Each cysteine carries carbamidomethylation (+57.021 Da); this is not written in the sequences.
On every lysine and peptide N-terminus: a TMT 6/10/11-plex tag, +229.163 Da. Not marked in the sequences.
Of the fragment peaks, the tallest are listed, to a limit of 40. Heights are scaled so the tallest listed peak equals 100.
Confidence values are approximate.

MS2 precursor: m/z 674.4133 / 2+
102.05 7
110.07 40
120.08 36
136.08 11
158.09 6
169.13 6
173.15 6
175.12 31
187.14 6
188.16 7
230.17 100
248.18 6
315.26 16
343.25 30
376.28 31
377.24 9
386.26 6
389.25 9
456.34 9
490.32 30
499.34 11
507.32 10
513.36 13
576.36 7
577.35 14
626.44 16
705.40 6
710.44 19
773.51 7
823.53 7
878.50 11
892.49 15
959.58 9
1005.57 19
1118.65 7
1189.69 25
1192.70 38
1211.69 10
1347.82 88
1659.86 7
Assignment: LLGLFGETLR
Chance of being right: 0.99
Next best: nothing close
Elemental formula: C60[13C]4H107N14[15N]O16
Monoisotopic mass: 1346.8125 Da
Mass error: -0.3 ppm
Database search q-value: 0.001
Source protein: Pericentrin (PCNT, O95613)
Protein positions: 1165-1174
Measured neutral mass: 1346.812 Da
Order taken from the database: G6-E7, T8-L9
Peak identities: 102.05 [E immonium] | 120.08 [F immonium] | 158.09 [y1-NH3] | 175.12 [y1] | 230.17 [intact tag] | 315.26 [a1] | 343.25 [b1] | 389.25 [y3] | 456.34 [b2] | 513.36 [b3] | 626.44 [b4] | 773.51 [b5] | 892.49 [y8] | 959.58 [b7] | 1005.57 [y9] | 1347.82 [p]

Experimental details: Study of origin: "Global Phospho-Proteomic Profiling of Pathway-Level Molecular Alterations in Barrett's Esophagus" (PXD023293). The sample was taken from Homo sapiens. Recorded for this sample: material: esophageal biopsy; multiplexed: Barrett's esophagus, paired adjacent normal and non-Barrett's control biopsies. The digest was prepared with trypsin. Which instrument? Q Exactive HF-X. Fragments with a clear isotope pattern were recalculated as singly charged ions.